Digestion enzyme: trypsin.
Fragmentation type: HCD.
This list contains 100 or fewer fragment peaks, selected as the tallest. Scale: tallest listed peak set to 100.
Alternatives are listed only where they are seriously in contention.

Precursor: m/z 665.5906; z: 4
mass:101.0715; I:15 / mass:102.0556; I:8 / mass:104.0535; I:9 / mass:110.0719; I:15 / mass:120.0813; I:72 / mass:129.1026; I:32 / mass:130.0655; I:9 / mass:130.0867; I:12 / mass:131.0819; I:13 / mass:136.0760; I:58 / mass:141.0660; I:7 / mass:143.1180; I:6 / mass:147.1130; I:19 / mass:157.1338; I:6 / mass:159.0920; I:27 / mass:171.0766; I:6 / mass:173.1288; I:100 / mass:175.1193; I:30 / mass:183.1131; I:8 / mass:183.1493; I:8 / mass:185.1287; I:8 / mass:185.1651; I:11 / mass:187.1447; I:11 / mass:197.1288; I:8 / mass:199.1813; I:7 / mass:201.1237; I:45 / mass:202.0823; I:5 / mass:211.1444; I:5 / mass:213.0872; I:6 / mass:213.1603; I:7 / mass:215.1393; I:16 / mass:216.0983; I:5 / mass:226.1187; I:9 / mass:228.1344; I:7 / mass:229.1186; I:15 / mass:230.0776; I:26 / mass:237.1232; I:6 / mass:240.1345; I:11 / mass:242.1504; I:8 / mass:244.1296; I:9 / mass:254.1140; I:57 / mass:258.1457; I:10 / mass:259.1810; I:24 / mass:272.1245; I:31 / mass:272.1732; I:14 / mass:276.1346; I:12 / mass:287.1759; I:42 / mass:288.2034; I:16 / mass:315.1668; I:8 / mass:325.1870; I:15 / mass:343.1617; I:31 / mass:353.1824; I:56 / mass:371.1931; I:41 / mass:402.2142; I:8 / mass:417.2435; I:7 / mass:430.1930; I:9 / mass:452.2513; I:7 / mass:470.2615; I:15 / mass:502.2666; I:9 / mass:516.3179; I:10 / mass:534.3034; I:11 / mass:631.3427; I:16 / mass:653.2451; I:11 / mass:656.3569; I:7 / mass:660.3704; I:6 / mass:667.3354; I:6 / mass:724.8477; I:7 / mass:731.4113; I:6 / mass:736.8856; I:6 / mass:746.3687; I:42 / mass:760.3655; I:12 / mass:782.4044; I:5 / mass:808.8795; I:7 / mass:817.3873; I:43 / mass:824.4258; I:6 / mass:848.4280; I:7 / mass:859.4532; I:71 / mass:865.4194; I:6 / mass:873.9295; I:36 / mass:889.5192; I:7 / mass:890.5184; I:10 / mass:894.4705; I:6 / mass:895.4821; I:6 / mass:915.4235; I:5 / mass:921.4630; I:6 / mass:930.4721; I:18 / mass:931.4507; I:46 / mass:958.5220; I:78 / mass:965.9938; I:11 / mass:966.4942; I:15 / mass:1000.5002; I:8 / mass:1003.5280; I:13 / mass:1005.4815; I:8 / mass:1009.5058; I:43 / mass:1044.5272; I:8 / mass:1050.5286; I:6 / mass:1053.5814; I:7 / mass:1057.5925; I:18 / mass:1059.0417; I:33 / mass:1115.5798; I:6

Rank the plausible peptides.
TVNDIVSALLNAEDEKREEEKEK
Probability correct: 99%

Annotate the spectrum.
147.1130 y1, 402.2142 y9 3+, 724.8477 y11 2+, 760.3655 y12 2+, 817.3873 y13 2+, 873.9295 y14 2+, 930.4721 y15 2+, 965.9938 y16 2+, 1009.5058 y17 2+, 1059.0417 y18 2+, 1115.5798 y19 2+, 782.4044 y20 3+, 201.1237 b2, 315.1668 b3, 430.1930 b4, 129.1026 y1-H2O, 130.0867 y1-NH3, 258.1457 y2-H2O, 808.8795 y13-NH3 2+, 865.4194 y14-NH3 2+, 921.4630 y15-H2O 2+, 1000.5002 y17-H2O 2+, 1050.5286 y18-NH3 2+, 183.1131 b2-H2O, 895.4821 b9-H2O, 848.4280 b16-NH3 2+, 173.1288 a2, 343.1617 NDI internal, 102.0556 E immonium, 966.4942 y16 2+ M+1

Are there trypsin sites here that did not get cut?
3, on the C-terminal side of K16, R17 and K21.

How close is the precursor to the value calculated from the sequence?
-0.6 ppm, based on a calculated m/z of 665.5910.